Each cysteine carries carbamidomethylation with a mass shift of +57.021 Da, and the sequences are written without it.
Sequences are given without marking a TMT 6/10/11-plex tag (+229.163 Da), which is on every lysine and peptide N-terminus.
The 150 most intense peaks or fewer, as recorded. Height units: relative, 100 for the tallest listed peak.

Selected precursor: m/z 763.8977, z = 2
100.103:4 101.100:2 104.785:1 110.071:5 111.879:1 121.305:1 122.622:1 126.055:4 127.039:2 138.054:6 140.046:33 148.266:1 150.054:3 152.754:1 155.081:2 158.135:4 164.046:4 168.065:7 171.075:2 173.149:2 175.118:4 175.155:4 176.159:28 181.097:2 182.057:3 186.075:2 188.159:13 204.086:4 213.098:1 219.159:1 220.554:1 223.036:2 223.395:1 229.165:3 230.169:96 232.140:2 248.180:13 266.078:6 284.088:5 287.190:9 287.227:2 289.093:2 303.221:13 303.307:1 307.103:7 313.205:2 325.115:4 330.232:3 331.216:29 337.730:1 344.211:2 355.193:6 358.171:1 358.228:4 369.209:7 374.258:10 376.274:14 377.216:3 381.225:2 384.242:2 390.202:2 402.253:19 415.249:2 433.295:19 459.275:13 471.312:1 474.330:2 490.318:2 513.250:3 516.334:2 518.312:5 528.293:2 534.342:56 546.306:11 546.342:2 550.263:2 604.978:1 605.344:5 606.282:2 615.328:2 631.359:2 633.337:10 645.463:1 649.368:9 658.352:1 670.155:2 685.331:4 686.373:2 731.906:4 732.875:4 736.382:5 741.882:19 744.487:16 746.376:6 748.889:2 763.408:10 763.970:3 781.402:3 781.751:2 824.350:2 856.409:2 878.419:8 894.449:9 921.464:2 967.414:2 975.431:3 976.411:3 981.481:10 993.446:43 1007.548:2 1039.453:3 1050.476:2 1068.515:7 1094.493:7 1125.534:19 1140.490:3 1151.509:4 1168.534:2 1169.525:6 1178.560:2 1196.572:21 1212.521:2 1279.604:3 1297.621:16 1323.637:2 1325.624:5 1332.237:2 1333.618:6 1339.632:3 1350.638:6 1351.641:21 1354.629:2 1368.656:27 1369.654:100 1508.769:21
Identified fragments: 230.169 intact tag; 303.221 a1; 331.216 b1; 374.258 a2; 376.274 y1; 384.242 b2-H2O; 402.253 b2; 433.295 y2; 459.275 b3; 516.334 y3-H2O; 518.312 a4; 528.293 b4-H2O; 534.342 y3; 546.306 b4; 605.344 a5; 615.328 b5-H2O; 631.359 y4-H2O; 633.337 b5; 649.368 y4; 878.419 b7; 894.449 y6; 975.431 b8-H2O; 976.411 b8-NH3; 981.481 y7; 993.446 b8; 1068.515 y8; 1094.493 b9; 1125.534 y9; 1151.509 b10; 1178.560 y10-H2O; 1196.572 y10
Best candidate: TAGSSMNDTGK (very strong)
PTMs: only the fixed ones
Monoisotopic mass: 1525.7812 Da
Precursor error: -0.2 ppm
Explained intensity: 44%
Bond coverage: 9 of 10
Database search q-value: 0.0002
Protein: Voltage-dependent anion-selective channel protein 2 (NEMVEDRAFT_v1g194326, A7SWS9)
Residues: 44-54
Order not fixed by the main ion series: M6-N7

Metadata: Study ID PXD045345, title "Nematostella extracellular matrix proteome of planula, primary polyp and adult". This one is from Nematostella vectensis. Digest: trypsin. The instrument used was Q Exactive.